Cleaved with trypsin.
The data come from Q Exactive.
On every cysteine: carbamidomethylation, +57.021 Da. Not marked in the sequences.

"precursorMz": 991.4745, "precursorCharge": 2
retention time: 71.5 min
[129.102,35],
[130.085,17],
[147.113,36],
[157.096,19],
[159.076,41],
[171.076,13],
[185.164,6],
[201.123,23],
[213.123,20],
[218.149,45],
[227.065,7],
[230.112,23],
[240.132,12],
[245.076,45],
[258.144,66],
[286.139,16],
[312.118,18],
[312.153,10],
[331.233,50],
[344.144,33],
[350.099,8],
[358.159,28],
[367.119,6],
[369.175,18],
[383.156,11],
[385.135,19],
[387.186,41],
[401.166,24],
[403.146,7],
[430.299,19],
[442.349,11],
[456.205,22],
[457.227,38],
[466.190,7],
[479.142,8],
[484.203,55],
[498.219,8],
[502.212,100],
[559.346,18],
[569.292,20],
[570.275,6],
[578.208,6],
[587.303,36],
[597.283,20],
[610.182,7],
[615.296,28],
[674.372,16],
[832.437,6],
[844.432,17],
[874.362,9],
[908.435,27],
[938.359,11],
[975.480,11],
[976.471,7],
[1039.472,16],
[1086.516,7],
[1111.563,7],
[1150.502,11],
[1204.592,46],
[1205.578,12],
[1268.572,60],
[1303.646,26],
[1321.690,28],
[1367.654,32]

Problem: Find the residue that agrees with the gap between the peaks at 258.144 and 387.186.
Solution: Between the peaks lies a gap of 129.042, matching glutamate (E), for which the residue mass is 129.043.

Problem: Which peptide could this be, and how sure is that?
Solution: TGVEDIVTQMSM(+15.99)DEVLAK
Confidence: 95%

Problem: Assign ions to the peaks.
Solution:
147.113,y1
218.149,y2
331.233,y3
430.299,y4
559.346,y5
674.372,y6
908.435,y8
1039.472,y9
1268.572,y11
1367.654,y12
159.076,b2
258.144,b3
387.186,b4
502.212,b5
615.296,b6
129.102,y1-H2O
130.085,y1-NH3
201.123,y2-NH3
844.432,y8-CH4SO
975.480,y9-CH4SO
1150.502,y10-NH3
1204.592,y11-CH4SO
1303.646,y12-CH4SO
240.132,b3-H2O
369.175,b4-H2O
484.203,b5-H2O
597.283,b6-H2O
587.303,a6
157.096,internal GV
227.065,internal ED-H2O
230.112,internal TQ
245.076,internal ED
286.139,internal GVE
344.144,internal VED
350.099,internal SM(+15.99)D
358.159,internal EDI
401.166,internal GVED
457.227,internal VEDI
479.142,internal SM(+15.99)DE

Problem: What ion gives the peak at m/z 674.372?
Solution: Ion: y6. m/z: 674.372. Corresponds to the last 6 residues (DEVLAK), charge 1+.

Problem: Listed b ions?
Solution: b2, b3, b4, b5 and b6.

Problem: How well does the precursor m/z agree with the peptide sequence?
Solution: The calculated m/z is 991.4765, so the error is -2.0 ppm.

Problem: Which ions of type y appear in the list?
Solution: y1, y2, y3, y4, y5, y6, y8, y9, y11 and y12.